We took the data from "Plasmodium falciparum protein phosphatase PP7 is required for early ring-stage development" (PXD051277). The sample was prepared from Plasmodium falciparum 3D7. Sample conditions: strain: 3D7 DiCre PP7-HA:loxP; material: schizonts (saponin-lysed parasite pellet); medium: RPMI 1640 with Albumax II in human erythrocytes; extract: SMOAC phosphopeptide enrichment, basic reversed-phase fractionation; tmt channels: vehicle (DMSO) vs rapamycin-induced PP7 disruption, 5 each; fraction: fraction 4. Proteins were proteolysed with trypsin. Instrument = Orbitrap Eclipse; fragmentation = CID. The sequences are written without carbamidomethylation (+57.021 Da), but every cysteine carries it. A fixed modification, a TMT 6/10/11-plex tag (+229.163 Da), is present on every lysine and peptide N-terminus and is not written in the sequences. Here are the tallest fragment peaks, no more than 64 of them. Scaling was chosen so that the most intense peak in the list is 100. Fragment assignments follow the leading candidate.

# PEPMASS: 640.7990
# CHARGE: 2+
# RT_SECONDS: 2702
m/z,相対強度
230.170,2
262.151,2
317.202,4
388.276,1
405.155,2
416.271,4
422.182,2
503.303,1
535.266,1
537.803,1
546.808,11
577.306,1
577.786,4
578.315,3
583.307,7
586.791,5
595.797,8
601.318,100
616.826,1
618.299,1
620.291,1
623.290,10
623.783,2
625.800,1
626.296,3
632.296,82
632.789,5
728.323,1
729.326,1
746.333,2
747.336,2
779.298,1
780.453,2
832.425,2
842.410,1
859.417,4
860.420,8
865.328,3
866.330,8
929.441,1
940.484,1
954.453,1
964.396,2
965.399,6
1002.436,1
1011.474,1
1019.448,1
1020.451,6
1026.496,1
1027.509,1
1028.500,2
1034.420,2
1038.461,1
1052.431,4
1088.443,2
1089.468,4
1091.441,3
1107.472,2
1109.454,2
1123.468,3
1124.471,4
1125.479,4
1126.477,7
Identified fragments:
230.17 whole tag
262.15 y2
317.20 b1
388.28 a2
405.16 y3-NH3
416.27 b2
422.18 y3
503.30 b3
535.27 y4
728.32 b4-H2O
746.33 b4
859.42 b5
865.33 y6
964.40 y7
1019.45 b6
Hits:
1. SVSY(ph)ICSR (prob. 99%)
Chemical formula: C48[13C]4H87N13[15N]O19PS
Theoretical neutral mass: 1279.5835 Da
Precursor mass error: -0.0 ppm
Bonds covered: 6 of 7
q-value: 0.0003
Source protein: Glycogen synthase kinase 3 (PF3D7_0312400, O77344)
Location: 226-233
Precursor neutral mass: 1279.583 Da
Residues whose order the peaks leave open: S7-R8